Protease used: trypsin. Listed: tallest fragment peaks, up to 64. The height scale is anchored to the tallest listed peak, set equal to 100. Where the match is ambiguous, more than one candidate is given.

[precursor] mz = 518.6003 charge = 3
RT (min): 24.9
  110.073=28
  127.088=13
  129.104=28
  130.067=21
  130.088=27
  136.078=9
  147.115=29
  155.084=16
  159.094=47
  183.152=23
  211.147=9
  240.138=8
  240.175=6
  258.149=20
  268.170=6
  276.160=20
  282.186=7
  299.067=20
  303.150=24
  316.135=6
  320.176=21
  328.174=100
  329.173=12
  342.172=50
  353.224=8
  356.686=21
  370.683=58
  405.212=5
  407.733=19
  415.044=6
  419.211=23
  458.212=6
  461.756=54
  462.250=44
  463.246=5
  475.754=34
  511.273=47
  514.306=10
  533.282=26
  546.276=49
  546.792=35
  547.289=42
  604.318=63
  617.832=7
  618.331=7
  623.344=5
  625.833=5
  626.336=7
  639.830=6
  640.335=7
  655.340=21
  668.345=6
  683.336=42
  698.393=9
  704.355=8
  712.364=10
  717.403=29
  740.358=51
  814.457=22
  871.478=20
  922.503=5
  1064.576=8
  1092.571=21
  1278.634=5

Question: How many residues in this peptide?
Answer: The peptide is 13 residues long.

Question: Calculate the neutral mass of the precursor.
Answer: Subtract 1.00728 from the m/z and multiply the result by 3: 1552.779 Da.

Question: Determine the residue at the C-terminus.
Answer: That is lysine (K).

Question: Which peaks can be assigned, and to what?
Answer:
m/z 110.07: Imm-H
m/z 127.09: int. GP-CO
m/z 129.10: y1-H2O
m/z 130.09: y1-NH3
m/z 136.08: Imm-Y
m/z 147.12: y1
m/z 155.08: int. GP
m/z 159.09: Imm-W
m/z 183.15: int. PI-CO
m/z 211.15: int. PI
m/z 258.15: y2-H2O
m/z 268.17: int. GPI
m/z 276.16: y2
m/z 282.19: int. PIA
m/z 303.15: b2-NH3
m/z 316.14: int. WE
m/z 320.18: b2
m/z 342.17: b5++
m/z 353.22: int. PIAA
m/z 370.68: b6++
m/z 407.73: y7++
m/z 419.21: b7++
m/z 458.21: int. AAWE
m/z 475.75: b8++
m/z 511.27: b9++
m/z 533.28: y4
m/z 546.28: b4
m/z 546.79: b10++
m/z 547.29: b10++ isotope
m/z 604.32: y5
m/z 639.83: b11++
m/z 640.34: b11++ isotope
m/z 655.34: a5
m/z 683.34: b5
m/z 704.36: b12++
m/z 712.36: a6
m/z 717.40: y6
m/z 740.36: b6
m/z 814.46: y7
m/z 871.48: y8
m/z 1064.58: a10
m/z 1092.57: b10

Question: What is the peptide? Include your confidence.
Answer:
1) YRPEHGPIAAWEK	firm